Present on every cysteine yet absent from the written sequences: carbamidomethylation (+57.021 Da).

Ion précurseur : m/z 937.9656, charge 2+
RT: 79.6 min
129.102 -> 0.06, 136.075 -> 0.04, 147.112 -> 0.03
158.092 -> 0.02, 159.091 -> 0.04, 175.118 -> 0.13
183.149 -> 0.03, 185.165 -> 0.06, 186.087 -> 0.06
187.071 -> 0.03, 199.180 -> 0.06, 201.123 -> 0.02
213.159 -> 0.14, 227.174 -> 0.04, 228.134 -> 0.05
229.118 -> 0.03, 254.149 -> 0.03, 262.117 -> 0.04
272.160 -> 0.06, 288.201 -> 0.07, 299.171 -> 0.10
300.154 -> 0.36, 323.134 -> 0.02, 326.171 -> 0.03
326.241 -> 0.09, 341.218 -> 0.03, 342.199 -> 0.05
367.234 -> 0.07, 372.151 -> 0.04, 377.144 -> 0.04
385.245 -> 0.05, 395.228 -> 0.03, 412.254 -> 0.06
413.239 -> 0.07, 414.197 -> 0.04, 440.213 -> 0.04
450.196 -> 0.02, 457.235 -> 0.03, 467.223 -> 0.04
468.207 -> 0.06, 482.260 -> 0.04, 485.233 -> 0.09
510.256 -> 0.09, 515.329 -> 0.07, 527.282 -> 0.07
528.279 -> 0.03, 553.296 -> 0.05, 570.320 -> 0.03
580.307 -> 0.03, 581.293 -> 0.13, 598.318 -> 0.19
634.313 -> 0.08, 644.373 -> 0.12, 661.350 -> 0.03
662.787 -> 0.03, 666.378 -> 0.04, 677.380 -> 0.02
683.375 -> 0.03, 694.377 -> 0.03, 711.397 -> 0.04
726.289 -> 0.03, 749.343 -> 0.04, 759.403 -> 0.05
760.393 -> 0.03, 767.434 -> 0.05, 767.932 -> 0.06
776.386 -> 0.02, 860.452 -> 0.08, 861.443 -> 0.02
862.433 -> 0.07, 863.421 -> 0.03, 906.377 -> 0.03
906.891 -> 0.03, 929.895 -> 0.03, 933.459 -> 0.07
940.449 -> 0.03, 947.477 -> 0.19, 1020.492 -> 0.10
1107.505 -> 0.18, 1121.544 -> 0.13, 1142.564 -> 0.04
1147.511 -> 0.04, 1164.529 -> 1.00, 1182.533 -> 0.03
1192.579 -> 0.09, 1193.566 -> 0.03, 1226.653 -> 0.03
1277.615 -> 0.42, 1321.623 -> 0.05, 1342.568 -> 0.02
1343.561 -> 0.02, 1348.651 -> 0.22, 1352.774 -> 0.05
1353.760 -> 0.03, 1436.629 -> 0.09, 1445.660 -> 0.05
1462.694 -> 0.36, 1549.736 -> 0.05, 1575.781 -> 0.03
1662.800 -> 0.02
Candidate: ADLINALGCSTDENILR (0.99)
Modifications: only the fixed ones
Calculated mass: 1873.9204 Da
Precursor mass error: -2.0 ppm
Explained intensity: 64%
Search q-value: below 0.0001
From protein: Aminopeptidase N (A0A7M7QJD4)
Taxon: Nasonia vitripennis
Peak labels: 158.09 (y1-NH3); 175.12 (y1); 186.09 (int(NA)); 187.07 (b2); 199.18 (int(LI-CO)); 201.12 (int(DL-CO)); 227.17 (int(LI)); 228.13 (int(IN)); 229.12 (int(DL)); 272.16 (a3); 288.20 (y2); 299.17 (int(INA)); 300.15 (b3); 341.22 (int(LIN)); 342.20 (int(DLI)); 385.25 (a4); 395.23 (b4-H2O); 412.25 (int(LINA)); 413.24 (b4); 510.26 (b5-NH3); 515.33 (y4); 527.28 (b5); 570.32 (a6); 580.31 (b6-H2O); 581.29 (b6-NH3); 598.32 (b6); 644.37 (y5); 694.38 (b7-NH3); 711.40 (b7); 759.40 (y6); 860.45 (y7); 947.48 (y8); 1107.51 (y9); 1147.51 (y10-NH3); 1164.53 (y10); 1277.62 (y11); 1343.56 (b13-NH3); 1348.65 (y12); 1445.66 (y13-NH3); 1462.69 (y13); 1575.78 (y14)

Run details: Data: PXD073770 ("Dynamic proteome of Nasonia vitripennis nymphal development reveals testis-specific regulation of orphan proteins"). This sample is of Nasonia vitripennis origin. The proteins had been digested by trypsin. Instrument: Q Exactive HF.